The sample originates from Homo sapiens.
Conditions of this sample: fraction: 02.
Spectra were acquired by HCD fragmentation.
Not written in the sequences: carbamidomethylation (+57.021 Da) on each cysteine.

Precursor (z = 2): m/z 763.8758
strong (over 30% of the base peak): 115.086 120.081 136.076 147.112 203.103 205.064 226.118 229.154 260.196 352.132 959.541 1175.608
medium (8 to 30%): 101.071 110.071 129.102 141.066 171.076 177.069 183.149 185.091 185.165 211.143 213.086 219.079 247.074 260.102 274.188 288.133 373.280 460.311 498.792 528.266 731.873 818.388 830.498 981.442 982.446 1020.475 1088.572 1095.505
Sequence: M[+15.9949]GFSEEEQLSILK [secure, 99%]
Share of listed intensity explained: 56%
Bond coverage: 9 of 12
Protein match: Myosin-11 (MYH11, P35749)
Protein's organism: Homo sapiens
Measured neutral mass: 1525.737 Da
Fragment annotation: 1175.608 -> y10, 120.081 -> imm. F, 352.132 -> b3, 205.064 -> b2, 959.541 -> y8, 147.112 -> y1, 260.196 -> y2, 731.873 -> parent-CH4SO 2+, 460.311 -> y4, 129.102 -> y1-H2O, 1088.572 -> y9, 177.069 -> a2, 288.133 -> b3-CH4SO, 830.498 -> y7, 141.066 -> b2-CH4SO, 373.280 -> y3, 101.071 -> imm. Q